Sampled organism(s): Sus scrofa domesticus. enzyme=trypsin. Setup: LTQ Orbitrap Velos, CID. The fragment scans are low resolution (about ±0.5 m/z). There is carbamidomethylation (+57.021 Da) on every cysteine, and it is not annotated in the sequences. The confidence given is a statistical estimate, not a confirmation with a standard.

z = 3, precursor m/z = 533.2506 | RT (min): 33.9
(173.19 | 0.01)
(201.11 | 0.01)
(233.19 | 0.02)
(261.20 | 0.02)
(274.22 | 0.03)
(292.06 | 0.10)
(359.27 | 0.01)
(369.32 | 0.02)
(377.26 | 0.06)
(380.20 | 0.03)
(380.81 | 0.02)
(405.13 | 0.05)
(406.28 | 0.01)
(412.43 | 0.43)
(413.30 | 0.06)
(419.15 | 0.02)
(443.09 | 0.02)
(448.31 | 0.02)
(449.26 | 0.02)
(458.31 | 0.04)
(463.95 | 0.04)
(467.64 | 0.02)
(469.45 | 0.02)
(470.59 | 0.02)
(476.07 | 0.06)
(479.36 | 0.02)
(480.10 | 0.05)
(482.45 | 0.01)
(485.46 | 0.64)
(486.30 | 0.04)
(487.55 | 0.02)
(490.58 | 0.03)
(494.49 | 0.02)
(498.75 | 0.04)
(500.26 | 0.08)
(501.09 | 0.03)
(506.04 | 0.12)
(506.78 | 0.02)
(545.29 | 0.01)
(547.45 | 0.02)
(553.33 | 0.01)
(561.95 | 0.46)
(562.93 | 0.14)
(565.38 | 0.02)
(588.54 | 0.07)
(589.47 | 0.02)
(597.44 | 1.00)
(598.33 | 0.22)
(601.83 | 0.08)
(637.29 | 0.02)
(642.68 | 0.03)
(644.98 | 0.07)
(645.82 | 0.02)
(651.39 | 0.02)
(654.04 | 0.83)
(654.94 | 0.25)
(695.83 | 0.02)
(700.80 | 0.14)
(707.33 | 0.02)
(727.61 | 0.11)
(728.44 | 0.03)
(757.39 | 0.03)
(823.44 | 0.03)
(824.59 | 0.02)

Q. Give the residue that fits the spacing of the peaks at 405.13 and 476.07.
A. Measured gap 70.94 versus residue mass 71.04: a match to alanine (A).

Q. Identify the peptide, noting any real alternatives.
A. GSM[Oxidation]IASPDPEKM[Oxidation]FR
Probability: 99%

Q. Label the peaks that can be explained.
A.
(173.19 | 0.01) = ?
(201.11 | 0.01) = ?
(233.19 | 0.02) = ?
(261.20 | 0.02) = ?
(274.22 | 0.03) = ?
(292.06 | 0.10) = b3
(359.27 | 0.01) = ?
(369.32 | 0.02) = ?
(377.26 | 0.06) = ?
(380.20 | 0.03) = ?
(380.81 | 0.02) = ?
(405.13 | 0.05) = b4
(406.28 | 0.01) = b4 13C
(412.43 | 0.43) = y6^2
(413.30 | 0.06) = ?
(419.15 | 0.02) = ?
(443.09 | 0.02) = ?
(448.31 | 0.02) = ?
(449.26 | 0.02) = ?
(458.31 | 0.04) = ?
(463.95 | 0.04) = ?
(467.64 | 0.02) = ?
(469.45 | 0.02) = ?
(470.59 | 0.02) = ?
(476.07 | 0.06) = b5
(479.36 | 0.02) = ?
(480.10 | 0.05) = ?
(482.45 | 0.01) = ?
(485.46 | 0.64) = y12^3
(486.30 | 0.04) = ?
(487.55 | 0.02) = ?
(490.58 | 0.03) = ?
(494.49 | 0.02) = ?
(498.75 | 0.04) = ?
(500.26 | 0.08) = ?
(501.09 | 0.03) = ?
(506.04 | 0.12) = ?
(506.78 | 0.02) = ?
(545.29 | 0.01) = ?
(547.45 | 0.02) = ?
(553.33 | 0.01) = ?
(561.95 | 0.46) = y9^2
(562.93 | 0.14) = ?
(565.38 | 0.02) = b11^2
(588.54 | 0.07) = ?
(589.47 | 0.02) = ?
(597.44 | 1.00) = y10^2 or y4
(598.33 | 0.22) = ?
(601.83 | 0.08) = ?
(637.29 | 0.02) = ?
(642.68 | 0.03) = ?
(644.98 | 0.07) = ?
(645.82 | 0.02) = ?
(651.39 | 0.02) = ?
(654.04 | 0.83) = y11^2
(654.94 | 0.25) = ?
(695.83 | 0.02) = ?
(700.80 | 0.14) = ?
(707.33 | 0.02) = ?
(727.61 | 0.11) = y12^2
(728.44 | 0.03) = ?
(757.39 | 0.03) = ?
(823.44 | 0.03) = y6
(824.59 | 0.02) = y6 13C

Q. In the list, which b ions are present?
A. b3, b4, b5 and b11.

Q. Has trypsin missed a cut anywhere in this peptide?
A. Yes, 1; the enzyme did not cut after K11.

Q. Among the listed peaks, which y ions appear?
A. y6, y9, y11 and y12.